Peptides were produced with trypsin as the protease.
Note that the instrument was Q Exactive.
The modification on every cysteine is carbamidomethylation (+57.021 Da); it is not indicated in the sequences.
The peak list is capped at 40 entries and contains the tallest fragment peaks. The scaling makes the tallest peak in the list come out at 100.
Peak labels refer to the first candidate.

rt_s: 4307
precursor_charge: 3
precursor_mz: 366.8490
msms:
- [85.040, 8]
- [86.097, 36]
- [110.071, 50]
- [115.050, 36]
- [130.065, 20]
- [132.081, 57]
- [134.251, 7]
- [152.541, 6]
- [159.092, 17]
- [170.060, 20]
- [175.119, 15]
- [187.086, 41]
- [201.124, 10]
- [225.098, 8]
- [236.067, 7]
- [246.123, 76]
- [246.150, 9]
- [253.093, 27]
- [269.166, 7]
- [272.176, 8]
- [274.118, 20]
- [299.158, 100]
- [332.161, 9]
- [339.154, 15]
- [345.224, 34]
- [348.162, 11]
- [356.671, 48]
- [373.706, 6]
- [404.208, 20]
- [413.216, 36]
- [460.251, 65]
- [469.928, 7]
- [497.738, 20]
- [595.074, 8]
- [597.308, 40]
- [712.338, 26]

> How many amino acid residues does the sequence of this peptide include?
Its length is 9 residues.

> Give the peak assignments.
| m/z | ion |
|---|---|
| 175.119 | y1 +R |
| 345.224 | y3 +VA |
| 460.251 | y4 +D |
| 597.308 | y5 +H |
| 299.158 | y5++ |
| 712.338 | y6 +D |
| 356.671 | y6++ |
| 413.216 | y7++ +L |
| 274.118 | b2 +SW |
| 348.162 | y6-NH3++ |
| 404.208 | y7-H2O++ |
| 497.738 | y8-NH3++ |
| 246.123 | a2 |
| 225.098 | int(DH-CO) |
| 253.093 | int(DH) |
| 86.097 | immonium L/I |
| 110.071 | immonium H |
| 159.092 | immonium W |

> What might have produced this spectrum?
SWLDHDVAR
Match confidence: 99%

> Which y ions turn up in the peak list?
y1, y3, y4, y5, y6 and y7.

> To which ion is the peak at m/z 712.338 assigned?
m/z 712.338, ion y6, the last 6 residues (DHDVAR), charge 1+.

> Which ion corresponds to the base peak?
It is y5++ at m/z 299.158: the last 5 residues (HDVAR), charge 2+.

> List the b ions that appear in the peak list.
b2.